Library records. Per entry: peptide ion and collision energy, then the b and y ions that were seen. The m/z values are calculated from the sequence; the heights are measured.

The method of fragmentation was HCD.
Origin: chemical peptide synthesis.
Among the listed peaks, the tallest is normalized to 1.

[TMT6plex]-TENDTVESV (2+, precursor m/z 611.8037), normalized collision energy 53
```text
118.086   0.300 = y1;
205.118   0.210 = y2;
331.218   0.330 = b1;
460.260   0.370 = b2;
574.303   0.270 = b3;
689.330   1.000 = b4;
790.378   0.070 = b5
```

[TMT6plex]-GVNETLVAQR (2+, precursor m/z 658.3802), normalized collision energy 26
```text
175.119   0.840 = y1;
287.192   0.200 = b1;
303.178   0.100 = y2;
374.215   0.200 = y3;
386.260   0.370 = b2;
473.283   0.130 = y4;
500.303   0.180 = b3;
586.367   0.080 = y5;
629.346   0.510 = b4;
687.415   0.510 = y6;
730.393   0.380 = b5;
843.477   0.800 = b6;
930.500   0.500 = y8;
942.546   1.000 = b7;
1013.583   0.580 = b8;
1029.569   0.150 = y9;
1141.641   0.590 = b9
```

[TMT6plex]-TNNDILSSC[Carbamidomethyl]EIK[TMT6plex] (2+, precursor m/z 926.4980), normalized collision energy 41
```text
331.218   0.160 = b1;
376.276   0.430 = y1;
445.261   0.100 = b2;
489.360   0.190 = y2;
559.304   0.110 = b3;
618.402   0.060 = y3;
674.331   1.000 = b4;
778.433   0.050 = y4;
787.415   0.200 = b5;
865.465   0.060 = y5;
900.499   0.100 = b6;
952.497   0.090 = y6;
987.531   0.040 = b7;
1065.581   0.060 = y7;
1074.563   0.010 = b8;
1178.665   0.030 = y8;
1234.594   0.020 = b9;
1363.636   0.030 = b10
```

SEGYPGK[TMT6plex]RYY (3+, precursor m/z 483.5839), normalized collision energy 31
```text
182.081   0.020 = y1;
217.082   0.120 = b2;
274.103   0.080 = b3;
458.266   0.040 = y5++;
506.793   0.650 = y6++;
588.324   0.080 = y7++;
616.835   1.000 = y8++;
681.356   0.060 = y9++;
1012.578   0.020 = y6
```

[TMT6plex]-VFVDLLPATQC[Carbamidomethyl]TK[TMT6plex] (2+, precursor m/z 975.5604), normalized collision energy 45
```text
329.239   0.570 = b1;
376.276   0.130 = y1;
476.307   0.360 = b2;
477.323   0.120 = y2;
575.375   0.120 = b3;
637.354   0.090 = y3;
690.402   1.000 = b4;
765.413   0.030 = y4;
803.486   0.120 = b5;
866.460   0.040 = y5;
916.570   0.030 = b6;
937.497   0.020 = y6;
1034.550   0.060 = y7
```

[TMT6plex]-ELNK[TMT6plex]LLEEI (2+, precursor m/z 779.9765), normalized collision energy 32
```text
132.102   0.020 = y1;
261.145   0.010 = y2;
359.213   0.200 = b1;
390.187   0.020 = y3;
472.297   0.250 = b2;
528.845   0.410 = b5++;
585.387   0.570 = b6++;
586.340   0.050 = b3;
649.908   0.870 = b7++;
714.429   1.000 = b8++;
943.598   0.030 = b4;
973.613   0.040 = y6;
1056.682   0.030 = b5;
1087.656   0.050 = y7;
1169.766   0.030 = b6;
1200.740   0.070 = y8;
1298.808   0.020 = b7
```

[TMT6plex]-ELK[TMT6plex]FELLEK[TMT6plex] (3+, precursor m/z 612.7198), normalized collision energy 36
```text
359.213   0.290 = b1;
376.276   0.410 = y1;
415.281   0.240 = b3++;
472.297   0.140 = b2;
488.815   0.180 = b4++;
505.318   0.450 = y2;
553.337   1.000 = b5++;
609.879   0.550 = b6++;
618.402   0.400 = y3;
666.421   0.380 = b7++;
682.931   0.160 = y7++;
730.942   0.310 = b8++;
731.486   0.480 = y4;
739.473   0.330 = y8++;
829.555   0.040 = b3;
860.529   0.210 = y5;
976.623   0.030 = b4;
1007.597   0.260 = y6;
1105.666   0.090 = b5;
1218.750   0.070 = b6;
1331.834   0.050 = b7;
1460.876   0.050 = b8
```

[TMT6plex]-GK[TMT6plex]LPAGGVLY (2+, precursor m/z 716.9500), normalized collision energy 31
```text
182.081   0.020 = y1;
295.165   0.060 = y2;
463.315   0.100 = b5++;
491.826   0.060 = b6++;
520.337   0.470 = b7++;
569.871   1.000 = b8++;
626.413   0.760 = b9++;
644.450   0.050 = b2;
676.366   0.040 = y7;
757.534   0.080 = b3;
925.624   0.020 = b5;
982.645   0.020 = b6;
1039.666   0.050 = b7;
1138.735   0.060 = b8
```